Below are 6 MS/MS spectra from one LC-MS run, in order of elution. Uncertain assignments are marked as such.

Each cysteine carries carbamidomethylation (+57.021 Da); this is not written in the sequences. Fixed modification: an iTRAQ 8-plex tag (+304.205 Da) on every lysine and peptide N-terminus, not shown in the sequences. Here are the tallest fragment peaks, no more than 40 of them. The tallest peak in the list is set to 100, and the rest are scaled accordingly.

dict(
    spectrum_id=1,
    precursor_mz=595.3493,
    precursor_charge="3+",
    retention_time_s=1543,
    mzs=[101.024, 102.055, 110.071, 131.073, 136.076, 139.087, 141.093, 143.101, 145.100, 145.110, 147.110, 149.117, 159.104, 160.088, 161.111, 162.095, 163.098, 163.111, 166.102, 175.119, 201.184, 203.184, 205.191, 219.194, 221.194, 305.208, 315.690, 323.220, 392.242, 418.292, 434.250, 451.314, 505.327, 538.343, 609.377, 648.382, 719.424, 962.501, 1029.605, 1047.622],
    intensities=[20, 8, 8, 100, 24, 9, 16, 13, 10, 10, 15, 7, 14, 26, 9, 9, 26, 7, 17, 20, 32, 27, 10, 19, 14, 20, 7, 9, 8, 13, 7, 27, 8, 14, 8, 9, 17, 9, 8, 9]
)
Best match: ITEQGEVLASK via the M+1 peak
Probability correct: 85%
Elemental formula: C64[13C]14H135N19[15N]2O25
Calculated monoisotopic mass: 1782.0348 Da
Matched intensity: 17%
Ion assignments: {"y1": 451.314, "whole tag": 305.208, "y2": 538.343, "b1": 418.292, "b3": 648.382, "b6": 962.501, "y3": 609.377, "imm(E)": 102.055}

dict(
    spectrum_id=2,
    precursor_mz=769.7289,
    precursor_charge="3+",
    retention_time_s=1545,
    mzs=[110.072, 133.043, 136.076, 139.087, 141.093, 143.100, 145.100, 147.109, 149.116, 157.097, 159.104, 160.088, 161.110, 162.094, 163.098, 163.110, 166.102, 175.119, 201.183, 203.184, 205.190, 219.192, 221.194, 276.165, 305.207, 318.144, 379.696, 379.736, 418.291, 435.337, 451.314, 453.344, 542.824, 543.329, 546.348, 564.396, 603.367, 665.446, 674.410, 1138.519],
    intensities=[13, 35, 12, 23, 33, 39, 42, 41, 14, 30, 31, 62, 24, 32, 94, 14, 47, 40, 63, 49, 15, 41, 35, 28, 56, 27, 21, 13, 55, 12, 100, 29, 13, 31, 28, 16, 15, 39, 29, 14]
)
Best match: LQGACGSCPSSTMTLK via the M+1 peak
Probability correct: 99%
Elemental formula: C81[13C]14H164N26[15N]2O31S3
Calculated monoisotopic mass: 2305.1690 Da
Matched intensity: 28%
Ion assignments: {"y1": 451.314, "whole tag": 305.207, "b1": 418.291, "y3": 665.446, "imm(C(cam))": 133.043, "b4": 674.410, "b2": 546.348, "y2": 564.396, "b3": 603.367, "b8": 1138.519}

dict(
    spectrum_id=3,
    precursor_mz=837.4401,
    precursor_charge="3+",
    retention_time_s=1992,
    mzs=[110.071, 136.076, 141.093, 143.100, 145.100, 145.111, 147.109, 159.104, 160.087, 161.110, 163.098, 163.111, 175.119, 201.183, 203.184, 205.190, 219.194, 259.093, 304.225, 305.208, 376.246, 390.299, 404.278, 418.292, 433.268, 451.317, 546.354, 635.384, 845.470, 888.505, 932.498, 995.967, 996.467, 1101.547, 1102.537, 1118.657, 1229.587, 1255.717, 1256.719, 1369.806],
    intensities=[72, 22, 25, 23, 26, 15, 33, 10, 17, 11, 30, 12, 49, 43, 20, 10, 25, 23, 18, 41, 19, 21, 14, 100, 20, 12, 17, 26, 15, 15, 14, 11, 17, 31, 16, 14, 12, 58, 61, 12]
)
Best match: AGIVGADGPTHQGMYDIAYLR via the M+1 peak
Probability correct: 85%
Elemental formula: C104[13C]7H173N30[15N]O33S
Calculated monoisotopic mass: 2508.2738 Da
Matched intensity: 33%
Ion assignments: {"imm(H)": 110.071, "y1": 175.119, "whole tag": 305.208, "y9": 1101.547, "y5": 635.384, "imm(Y)": 136.076, "b2": 433.268, "b1": 376.246, "b3": 546.354, "b19-H2O++": 1102.537, "b7": 888.505, "y10": 1229.587}

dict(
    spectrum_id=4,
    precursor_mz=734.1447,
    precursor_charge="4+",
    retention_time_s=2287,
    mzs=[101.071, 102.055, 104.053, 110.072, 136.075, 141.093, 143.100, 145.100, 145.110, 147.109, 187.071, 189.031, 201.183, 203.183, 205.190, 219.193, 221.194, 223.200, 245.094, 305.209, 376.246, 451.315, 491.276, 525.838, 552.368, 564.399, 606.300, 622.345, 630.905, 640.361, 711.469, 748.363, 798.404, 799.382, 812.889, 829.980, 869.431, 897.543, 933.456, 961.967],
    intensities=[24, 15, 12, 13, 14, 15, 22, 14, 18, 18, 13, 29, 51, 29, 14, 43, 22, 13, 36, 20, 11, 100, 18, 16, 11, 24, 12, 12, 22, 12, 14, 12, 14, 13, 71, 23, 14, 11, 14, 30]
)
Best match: ADDELRYPSSGELQGIGQ(deam)FLK via the M+1 peak
Probability correct: 55%
Other candidates: ADDELRYPSSGELQGIGQFLK via the M+2 peak (confidence 35%)
Ion assignments for the first candidate: {"y1": 451.315, "b12++": 812.889, "b15++": 961.967, "y2": 564.399, "imm(Q)": 101.071, "whole tag": 305.209, "b2": 491.276, "imm(E)": 102.055, "imm(Y)": 136.075, "b13++": 869.431, "b14++": 933.456, "y3": 711.469, "b3": 606.300, "b11++": 748.363, "b1": 376.246, "y5": 897.543}

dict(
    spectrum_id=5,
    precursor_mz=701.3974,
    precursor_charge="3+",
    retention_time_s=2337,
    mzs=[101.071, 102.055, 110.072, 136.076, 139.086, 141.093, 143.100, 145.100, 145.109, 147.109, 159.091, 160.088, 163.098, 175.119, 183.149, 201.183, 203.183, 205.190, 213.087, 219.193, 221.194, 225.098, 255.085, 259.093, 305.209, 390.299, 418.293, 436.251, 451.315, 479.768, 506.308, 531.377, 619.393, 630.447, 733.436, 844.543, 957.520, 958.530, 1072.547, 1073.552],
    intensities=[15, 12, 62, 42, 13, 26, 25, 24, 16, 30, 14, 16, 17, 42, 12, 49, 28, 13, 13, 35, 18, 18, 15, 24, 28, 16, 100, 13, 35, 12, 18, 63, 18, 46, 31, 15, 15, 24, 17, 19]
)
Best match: LLVVDSPN(deam)SHNLAIFR via the M+2 peak
Probability correct: 90%
Elemental formula: C88[13C]7H154N25[15N]O27
Calculated monoisotopic mass: 2099.1682 Da
Matched intensity: 49%
Ion assignments: {"b1": 418.293, "b2": 531.377, "imm(H)": 110.072, "b3": 630.447, "y1": 175.119, "y6": 733.436, "y8 13C": 958.530, "y9 13C": 1073.552, "y5": 619.393, "int(SH)": 225.098, "y4": 506.308, "y9": 1072.547, "a1": 390.299, "y8": 957.520, "b5": 844.543, "int(PN(deam))": 213.087}

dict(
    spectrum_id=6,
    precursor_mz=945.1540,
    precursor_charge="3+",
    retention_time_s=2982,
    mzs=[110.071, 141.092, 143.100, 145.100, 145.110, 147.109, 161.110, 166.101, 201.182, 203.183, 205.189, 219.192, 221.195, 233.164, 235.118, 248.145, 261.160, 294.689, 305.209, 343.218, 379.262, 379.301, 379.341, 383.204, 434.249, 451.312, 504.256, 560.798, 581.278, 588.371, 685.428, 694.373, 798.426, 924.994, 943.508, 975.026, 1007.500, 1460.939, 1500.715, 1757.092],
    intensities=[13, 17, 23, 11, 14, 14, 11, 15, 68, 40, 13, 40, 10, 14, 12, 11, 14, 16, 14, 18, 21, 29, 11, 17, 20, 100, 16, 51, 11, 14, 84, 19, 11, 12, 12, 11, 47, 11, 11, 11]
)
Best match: EM(ox)IAQNIFLDMTSDFAPHK via the M+1 peak
Probability correct: 90%
Elemental formula: C112[13C]14H198N30[15N]2O37S2
Calculated monoisotopic mass: 2831.4447 Da
Matched intensity: 41%
Ion assignments: {"y1": 451.312, "y3": 685.428, "b6": 1007.500, "b1": 434.249, "b3": 694.373, "y3++": 343.218, "y2++": 294.689, "y2": 588.371, "whole tag": 305.209, "imm(H)": 110.071, "b6-CH4SO": 943.508, "b2": 581.278}

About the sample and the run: Sample origin: Microcystis aeruginosa. The study asks how phosphorus limitation changes the proteome of the bloom-forming cyanobacterium Microcystis aeruginosa FACHB-905 and its microcystin production. Cultures were grown for 7 days at 5.4, 0.054 or 0 mg/L phosphorus, and biological replicates were combined in one 8-plex iTRAQ experiment. The runs are the 15 SCX fractions of that single labelled mixture. Sample conditions: strain: FACHB-905; material: cells; medium: BG-11 with varied phosphorus; time: 7 days; mixed conditions: phosphorus 5.4 mg/L (2 replicates), 0.054 mg/L (3 replicates), 0 mg/L (3 replicates); fraction: SCX fraction 10. Peptides were produced with trypsin as the protease. Setup: Q Exactive HF, HCD.